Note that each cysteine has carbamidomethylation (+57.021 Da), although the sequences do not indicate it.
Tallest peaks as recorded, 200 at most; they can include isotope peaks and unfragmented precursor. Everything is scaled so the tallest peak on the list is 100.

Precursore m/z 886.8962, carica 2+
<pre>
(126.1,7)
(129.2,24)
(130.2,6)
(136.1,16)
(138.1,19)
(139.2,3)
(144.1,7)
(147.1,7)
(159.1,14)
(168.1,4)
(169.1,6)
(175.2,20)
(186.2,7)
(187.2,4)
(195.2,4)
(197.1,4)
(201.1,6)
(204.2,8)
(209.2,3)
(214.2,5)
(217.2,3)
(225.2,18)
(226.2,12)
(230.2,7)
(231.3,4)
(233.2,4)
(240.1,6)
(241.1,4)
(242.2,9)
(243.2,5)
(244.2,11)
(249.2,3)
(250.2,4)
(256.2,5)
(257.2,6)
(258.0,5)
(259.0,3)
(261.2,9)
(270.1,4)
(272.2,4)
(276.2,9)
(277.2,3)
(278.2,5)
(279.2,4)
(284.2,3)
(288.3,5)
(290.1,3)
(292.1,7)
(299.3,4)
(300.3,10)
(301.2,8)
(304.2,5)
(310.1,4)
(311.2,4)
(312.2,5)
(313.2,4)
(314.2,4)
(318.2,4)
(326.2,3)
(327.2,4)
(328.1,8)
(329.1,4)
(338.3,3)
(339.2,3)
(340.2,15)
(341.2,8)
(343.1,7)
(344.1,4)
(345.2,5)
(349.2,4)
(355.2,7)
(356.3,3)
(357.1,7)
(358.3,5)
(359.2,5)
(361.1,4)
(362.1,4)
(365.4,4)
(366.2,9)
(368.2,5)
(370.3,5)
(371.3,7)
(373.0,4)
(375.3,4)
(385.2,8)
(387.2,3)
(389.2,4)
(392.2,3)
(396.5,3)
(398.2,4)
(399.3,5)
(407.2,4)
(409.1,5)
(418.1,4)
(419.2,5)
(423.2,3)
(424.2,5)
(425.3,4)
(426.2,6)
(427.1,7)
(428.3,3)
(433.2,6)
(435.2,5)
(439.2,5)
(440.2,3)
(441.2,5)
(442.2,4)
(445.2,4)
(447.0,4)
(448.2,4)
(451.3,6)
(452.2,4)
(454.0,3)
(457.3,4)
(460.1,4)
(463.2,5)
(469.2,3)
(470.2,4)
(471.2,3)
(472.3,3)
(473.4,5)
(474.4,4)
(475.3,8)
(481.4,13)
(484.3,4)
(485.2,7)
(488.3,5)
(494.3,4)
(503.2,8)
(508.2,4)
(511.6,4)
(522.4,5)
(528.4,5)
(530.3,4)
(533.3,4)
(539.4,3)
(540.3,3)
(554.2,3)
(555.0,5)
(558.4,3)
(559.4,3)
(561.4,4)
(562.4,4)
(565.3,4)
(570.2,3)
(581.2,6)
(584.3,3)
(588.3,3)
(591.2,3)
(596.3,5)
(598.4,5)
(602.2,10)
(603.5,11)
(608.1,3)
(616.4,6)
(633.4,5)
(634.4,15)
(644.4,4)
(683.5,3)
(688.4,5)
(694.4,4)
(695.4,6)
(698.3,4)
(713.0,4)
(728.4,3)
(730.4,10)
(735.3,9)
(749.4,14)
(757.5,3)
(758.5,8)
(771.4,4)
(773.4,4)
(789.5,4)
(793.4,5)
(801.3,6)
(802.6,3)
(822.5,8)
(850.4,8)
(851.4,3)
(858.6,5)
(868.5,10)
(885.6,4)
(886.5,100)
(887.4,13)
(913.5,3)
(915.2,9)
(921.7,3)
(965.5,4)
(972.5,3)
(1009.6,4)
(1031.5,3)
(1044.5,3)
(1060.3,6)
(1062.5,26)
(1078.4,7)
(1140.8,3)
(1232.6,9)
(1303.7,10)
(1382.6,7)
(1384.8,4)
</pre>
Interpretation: HSDYINANYVDGYNK (99%)
Modifications: none; Monoisotopic mass: 1771.7802 Da; Intensity explained: 14%; Cleavages seen: 12 of 14; Species: Homo sapiens; Measured neutral mass: 1771.778 Da; Order not fixed by the main ion series: H1-S2, N8-Y9
Peak assignments:
147.1 → y1 +K
261.2 → y2 +N
424.2 → y3 +Y
481.4 → y4 +G
596.3 → y5 +D
695.4 → y6 +V
972.5 → y8 +NY
225.2 → b2 +HS
340.2 → b3 +D
503.2 → b4 +Y
616.4 → b5 +I
730.4 → b6 +N
801.3 → b7 +A
129.2 → y1-H2O
598.4 → b5-H2O
312.2 → a3
475.3 → a4
136.1 → imm. Y

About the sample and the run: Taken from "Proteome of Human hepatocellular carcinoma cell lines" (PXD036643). The sample was prepared from Homo sapiens. The sample: run type: fraction series; strain: HCCLM3; material: cultured cells; health: hepatocellular carcinoma; medium: DMEM with 10% fetal bovine serum; extract: whole-cell lysate tryptic peptides, high-pH reversed-phase fractionated; fraction: 3. The protein sample was treated with trypsin for digestion. Fragmentation by HCD; spectra measured on Q Exactive HF. Expect fragment mass errors of up to 0.5 m/z.